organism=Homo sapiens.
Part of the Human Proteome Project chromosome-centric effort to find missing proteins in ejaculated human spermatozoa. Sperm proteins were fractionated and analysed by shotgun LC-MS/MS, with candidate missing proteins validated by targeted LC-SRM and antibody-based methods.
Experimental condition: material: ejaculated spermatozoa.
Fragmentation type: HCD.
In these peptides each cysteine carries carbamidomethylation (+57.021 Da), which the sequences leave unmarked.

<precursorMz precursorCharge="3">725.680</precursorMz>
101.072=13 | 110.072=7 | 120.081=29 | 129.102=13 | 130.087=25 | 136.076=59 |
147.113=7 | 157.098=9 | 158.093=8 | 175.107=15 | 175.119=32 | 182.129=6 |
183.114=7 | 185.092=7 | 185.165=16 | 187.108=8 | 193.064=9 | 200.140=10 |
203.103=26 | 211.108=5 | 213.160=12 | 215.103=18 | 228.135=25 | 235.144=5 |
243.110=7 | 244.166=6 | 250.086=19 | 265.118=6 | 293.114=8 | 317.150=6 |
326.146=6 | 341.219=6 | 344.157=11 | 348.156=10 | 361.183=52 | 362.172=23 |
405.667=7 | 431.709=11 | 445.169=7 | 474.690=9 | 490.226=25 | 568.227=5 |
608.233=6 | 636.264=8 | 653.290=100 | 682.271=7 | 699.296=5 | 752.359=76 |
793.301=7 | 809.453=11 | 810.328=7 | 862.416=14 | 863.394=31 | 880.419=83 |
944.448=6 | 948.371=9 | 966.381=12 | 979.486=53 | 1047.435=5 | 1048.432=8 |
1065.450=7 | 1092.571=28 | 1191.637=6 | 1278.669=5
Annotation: immonium Q (101.072), immonium Y (136.076), y1-NH3 (158.093), a2 (175.107), y1 (175.119), b2-H2O (185.092), internal VL-CO (185.165), internal SV (187.108), internal VQ-CO (200.140), b2 (203.103), internal VL (213.160), internal VQ (228.135), internal NQ (243.110), internal TY (265.118), internal YE (293.114), internal LVQ (341.219), y3-NH3 (344.157), b3-H2O (348.156), y3 (361.183), y7-H2O^2 (431.709), internal SDNQ (445.169), y4 (490.226), b5 (568.227), y5-NH3 (636.264), y5 (653.290), b6 (682.271), y6 (752.359), b7-NH3 (793.301), b7 (810.328), y7-NH3 (863.394), y7 (880.419), b9-H2O (966.381), y8 (979.486), b10-H2O (1065.450), y9 (1092.571), y10 (1191.637), y11 (1278.669)
Candidates, best first:
* TTYSDNQSSVLVQVYEGER - 99%
Modified residues: none
Molecular formula: C92H143N25O36
Monoisotopic mass: 2174.0128 Da
Explained intensity: 74%
Protein match: Heat shock-related 70 kDa protein 2 (HSPA2, P54652)
Residues: 432-450
Neutral mass: 2174.018 Da
Order not fixed by the main ion series: Y3-D5, G17-E18